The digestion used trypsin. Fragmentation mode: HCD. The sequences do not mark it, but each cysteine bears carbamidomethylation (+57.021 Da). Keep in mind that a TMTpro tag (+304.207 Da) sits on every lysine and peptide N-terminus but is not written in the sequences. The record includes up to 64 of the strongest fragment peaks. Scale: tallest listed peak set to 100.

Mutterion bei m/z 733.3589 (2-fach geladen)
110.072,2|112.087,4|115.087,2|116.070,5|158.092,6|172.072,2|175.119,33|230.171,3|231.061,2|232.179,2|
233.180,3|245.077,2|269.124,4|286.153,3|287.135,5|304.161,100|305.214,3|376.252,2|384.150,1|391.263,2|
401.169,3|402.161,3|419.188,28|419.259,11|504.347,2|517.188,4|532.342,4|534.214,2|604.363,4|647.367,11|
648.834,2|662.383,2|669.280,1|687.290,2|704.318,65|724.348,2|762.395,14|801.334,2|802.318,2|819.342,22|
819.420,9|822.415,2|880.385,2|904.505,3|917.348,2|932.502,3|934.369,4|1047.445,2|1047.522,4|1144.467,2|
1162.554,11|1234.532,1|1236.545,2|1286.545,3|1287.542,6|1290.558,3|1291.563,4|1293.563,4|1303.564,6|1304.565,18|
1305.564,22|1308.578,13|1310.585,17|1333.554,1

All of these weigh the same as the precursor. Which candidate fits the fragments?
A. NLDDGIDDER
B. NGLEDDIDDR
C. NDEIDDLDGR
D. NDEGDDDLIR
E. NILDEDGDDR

Option A.

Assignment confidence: almost certain
Fragment matches: 304.16 y2, 704.32 y6, 175.12 y1, 419.19 y3, 819.34 y7, 762.40 b4, 419.26 b1, 1162.55 b8, 647.37 b3, 819.42 b5, 158.09 y1-NH3, 287.14 y2-NH3, 934.37 y8, 517.19 y4-NH3, 1047.52 b7, 532.34 b2, 112.09 imm R-NH3, 932.50 b6, 286.15 y2-H2O, 305.21 cleaved tag, 402.16 y3-NH3, 904.51 a6, 401.17 y7-H2O++, 534.21 y4, 504.35 a2, 687.29 y6-NH3, 917.35 y8-NH3, 245.08 DE internal, 1047.45 y9, 724.35 prec-H2O++, 231.06 DD internal, 802.32 y7-NH3, 391.26 a1, 801.33 y7-H2O